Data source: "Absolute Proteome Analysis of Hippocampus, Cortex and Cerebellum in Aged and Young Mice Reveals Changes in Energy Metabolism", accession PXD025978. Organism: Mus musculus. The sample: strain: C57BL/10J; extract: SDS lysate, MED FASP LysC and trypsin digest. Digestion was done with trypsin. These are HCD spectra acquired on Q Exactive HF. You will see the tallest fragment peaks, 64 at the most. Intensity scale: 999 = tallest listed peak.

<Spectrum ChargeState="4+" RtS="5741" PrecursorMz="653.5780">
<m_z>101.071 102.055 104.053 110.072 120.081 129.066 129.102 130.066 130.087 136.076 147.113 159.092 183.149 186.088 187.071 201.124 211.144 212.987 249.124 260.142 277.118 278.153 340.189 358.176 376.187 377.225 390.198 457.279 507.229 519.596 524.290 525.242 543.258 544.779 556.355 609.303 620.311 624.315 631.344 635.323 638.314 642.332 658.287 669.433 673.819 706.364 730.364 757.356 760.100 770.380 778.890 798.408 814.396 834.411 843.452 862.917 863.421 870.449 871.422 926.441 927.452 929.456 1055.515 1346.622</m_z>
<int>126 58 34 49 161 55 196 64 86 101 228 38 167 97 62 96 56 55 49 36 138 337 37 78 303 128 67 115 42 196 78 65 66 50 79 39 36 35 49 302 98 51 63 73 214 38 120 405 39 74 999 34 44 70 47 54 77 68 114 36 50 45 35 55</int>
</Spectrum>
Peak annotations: y1 +K (147.113); y4 +GGE (390.198); y6 +LQ (631.344); y9(2+) +WRD (544.779); y10(2+) +E (609.303); y11 +E (1346.622); y11(2+) (673.819); y12(2+) +I (730.364); y13(2+) +P (778.890); y13(3+) (519.596); y15(2+) +GQ (871.422); b5 (543.258); b6 +V (642.332); b7 +D (757.356); b8 +L (870.449); b9 +G (927.452); b10 +Q (1055.515); y1-18 (129.102); y1-17 (130.087); y2-17(2+) (130.066); y13-17(2+) (770.380); y14-17(2+) (834.411); y15-17(2+) (862.917); b5-18 (525.242); b6-18 (624.315); internal PI-28 (183.149); internal GQ (186.088); internal GE (187.071); internal TV (201.124); internal PI (211.144); internal PIE (340.189); internal PMNTVD (658.287); immonium Q (101.071); immonium E (102.055); immonium M (104.053); immonium W (159.092); y15-17(2+) M+1 (863.421)
Likeliest peptide: VPMNTVDLGQPIEEWRDLQGGEK
Reliability: 0.99
Mods: none; Mass error: +3.1 ppm; Share of listed intensity explained: 63%; Backbone bonds with an ion: 13 of 22; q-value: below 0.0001; Order not shown by the fragments: V1-T5, W15-D17, L18-Q19, G20-E22